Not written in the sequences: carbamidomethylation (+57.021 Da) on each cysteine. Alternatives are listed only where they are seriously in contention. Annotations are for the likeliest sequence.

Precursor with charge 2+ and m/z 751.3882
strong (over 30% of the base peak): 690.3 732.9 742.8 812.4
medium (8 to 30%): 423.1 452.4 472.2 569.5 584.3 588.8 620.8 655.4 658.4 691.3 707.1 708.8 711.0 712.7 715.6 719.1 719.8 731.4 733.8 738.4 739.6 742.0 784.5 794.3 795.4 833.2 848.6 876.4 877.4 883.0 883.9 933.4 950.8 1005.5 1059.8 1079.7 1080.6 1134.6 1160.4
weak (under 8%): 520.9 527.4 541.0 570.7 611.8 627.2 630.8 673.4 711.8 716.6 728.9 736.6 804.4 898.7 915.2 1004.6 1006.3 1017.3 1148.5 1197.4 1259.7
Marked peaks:
423.1: y3
690.3: y6
691.3: y6 isotope
742.8: precursor-18^2
812.4: b9
876.4: y8
933.4: y9
1079.7: b12
Proposed peptides: {"GVLVEAGGEPGITM(ox)R": "90%"}
PTMs: oxidation on M14; Formula: C63H108N18O22S; Calculated mass: 1500.7606 Da; Mass error: +0.8 ppm; Explained intensity: 32%; Cleavages seen: 4 of 14; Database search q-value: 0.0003; Protein: AMP-dependent synthetase/ligase domain-containing protein (KP509_20G079200, A0A8T2SGL7); Protein's organism: Ceratopteris richardii; Observed mass: 1500.762 Da; Order not fixed by the main ion series: G1-A6, G8-E9, P10-I12, T13-R15

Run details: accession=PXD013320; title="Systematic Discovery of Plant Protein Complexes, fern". The sample was obtained from Ceratopteris richardii. Sample conditions: run type: fraction series; material: frond extract; extract: native extract, size exclusion chromatography. For digestion, trypsin was used. Measurements were performed with Orbitrap Fusion as the instrument. Expect fragment mass errors of up to 0.5 m/z.